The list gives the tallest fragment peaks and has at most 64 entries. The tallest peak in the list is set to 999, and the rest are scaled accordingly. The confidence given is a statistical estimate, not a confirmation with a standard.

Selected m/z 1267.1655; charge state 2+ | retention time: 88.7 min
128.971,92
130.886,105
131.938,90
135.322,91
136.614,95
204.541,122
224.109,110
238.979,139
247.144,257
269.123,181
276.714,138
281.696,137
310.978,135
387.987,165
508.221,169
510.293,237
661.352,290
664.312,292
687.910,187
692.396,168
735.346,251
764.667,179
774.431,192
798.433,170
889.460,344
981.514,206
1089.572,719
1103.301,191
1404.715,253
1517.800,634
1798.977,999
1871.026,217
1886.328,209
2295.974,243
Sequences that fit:
  FVASQMAPAILDTVSLDITQGDIK (very likely, 90%)
Modifications: none
Share of listed intensity explained: 56%
Measured neutral mass: 2532.316 Da
Fragment annotation:
247.14  b2
510.29  int. PAILD
661.35  y6
664.31  b6
735.35  b7
774.43  y7
889.46  y8
1089.57  y10
1404.72  y13
1517.80  y14
1798.98  y17

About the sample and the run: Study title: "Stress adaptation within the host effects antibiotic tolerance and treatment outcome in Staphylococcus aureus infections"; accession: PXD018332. Source species: Staphylococcus aureus. Experimental condition: extract: insoluble protein fraction, trypsin digest. Digestion protease: trypsin. The peptides were measured on Q Exactive.